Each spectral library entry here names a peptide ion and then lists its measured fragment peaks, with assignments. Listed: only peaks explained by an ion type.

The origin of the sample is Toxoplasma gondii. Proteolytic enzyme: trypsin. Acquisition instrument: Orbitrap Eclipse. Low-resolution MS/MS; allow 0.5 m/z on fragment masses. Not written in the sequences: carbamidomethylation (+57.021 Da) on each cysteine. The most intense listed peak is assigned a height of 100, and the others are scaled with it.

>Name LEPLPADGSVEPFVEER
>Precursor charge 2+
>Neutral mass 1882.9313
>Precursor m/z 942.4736
#1 (175.2, 9) y1
#2 (215.1, 10) a2
#3 (243.1, 28) b2
#4 (304.2, 9) y2
#5 (340.2, 20) b3
#6 (425.2, 6) a4
#7 (453.4, 6) b4
#8 (716.6, 100) y13(2+)
#9 (776.5, 44) y6
#10 (777.5, 20) y6 isotope
#11 (821.8, 12) y15(2+)
#12 (905.5, 21) y7
#13 (906.5, 11) y7 isotope
#14 (933.6, 8) precursor-18(2+)
#15 (1004.6, 13) y8
#16 (1005.6, 8) y8 isotope
#17 (1091.6, 10) y9
#18 (1092.7, 8) y9 isotope
#19 (1148.7, 30) y10
#20 (1149.7, 16) y10 isotope
#21 (1263.7, 16) y11
#22 (1264.7, 14) y11 isotope
#23 (1334.7, 11) y12
#24 (1431.8, 82) y13
#25 (1432.8, 77) y13 isotope
Conf.: firm

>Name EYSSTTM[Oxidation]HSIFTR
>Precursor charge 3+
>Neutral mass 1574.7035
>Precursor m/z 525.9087
#1 (110.0, 36) H immonium
#2 (120.1, 35) F immonium
#3 (136.1, 83) Y immonium
#4 (175.1, 54) y1
#5 (265.2, 67) a2
#6 (362.1, 26) b3-18
#7 (380.7, 47) y6(2+)
#8 (423.3, 47) y3
#9 (454.3, 34) y7(2+)
#10 (505.0, 66) y8(2+)
#11 (536.4, 24) y4
#12 (555.4, 62) y9(2+)
#13 (598.9, 60) y10(2+)
#14 (623.4, 61) y5
#15 (642.6, 100) y11(2+)
#16 (760.5, 58) y6
#17 (761.5, 22) y6 isotope
Conf.: firm

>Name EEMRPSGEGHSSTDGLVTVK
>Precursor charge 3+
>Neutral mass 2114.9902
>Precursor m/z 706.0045
#1 (110.1, 27) H immonium
#2 (129.1, 30) y1-18
#3 (147.1, 30) y1
#4 (259.0, 15) b2
#5 (347.2, 23) y3
#6 (444.3, 34) y13(3+)
#7 (555.7, 30) b10(2+)
#8 (572.5, 14) y11(2+)
#9 (576.5, 15) y17(3+)
#10 (599.5, 26) b11(2+)
#11 (620.2, 15) y18(3+)
#12 (700.3, 100) precursor-18(3+)
#13 (750.8, 25) b14(2+)
#14 (779.6, 54) b15(2+)
#15 (836.1, 59) b16(2+)
#16 (885.7, 29) b17(2+)
#17 (916.5, 20) b8
#18 (919.6, 16) y9
#19 (973.6, 24) b9
#20 (1006.6, 28) y10
#21 (1007.7, 14) y10 isotope
Conf.: firm

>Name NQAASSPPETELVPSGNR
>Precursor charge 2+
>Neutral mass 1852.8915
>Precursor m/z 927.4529
#1 (175.2, 9) y1
#2 (226.1, 19) b2-17
#3 (243.2, 55) b2
#4 (297.2, 9) b3-17
#5 (314.2, 47) b3
#6 (368.3, 8) b4-17
#7 (385.3, 24) b4
#8 (454.3, 8) b5-18
#9 (513.3, 7) y5-17
#10 (530.3, 95) y5
#11 (531.4, 25) y5 isotope
#12 (629.4, 12) y6
#13 (639.5, 9) y12-18(2+) or b7-17
#14 (648.6, 81) y12(2+)
#15 (742.6, 10) y7
#16 (871.4, 7) y8
#17 (882.4, 11) b9
#18 (972.6, 8) y9
#19 (1198.8, 16) y11
#20 (1199.7, 14) y11 isotope
#21 (1278.8, 7) y12-17
#22 (1295.8, 100) y12
#23 (1296.8, 75) y12 isotope
#24 (1382.8, 18) y13
#25 (1383.8, 18) y13 isotope
#26 (1469.8, 23) y14
#27 (1470.8, 26) y14 isotope
#28 (1540.8, 17) y15
#29 (1541.9, 15) y15 isotope
#30 (1611.9, 12) y16
#31 (1612.9, 11) y16 isotope
Conf.: firm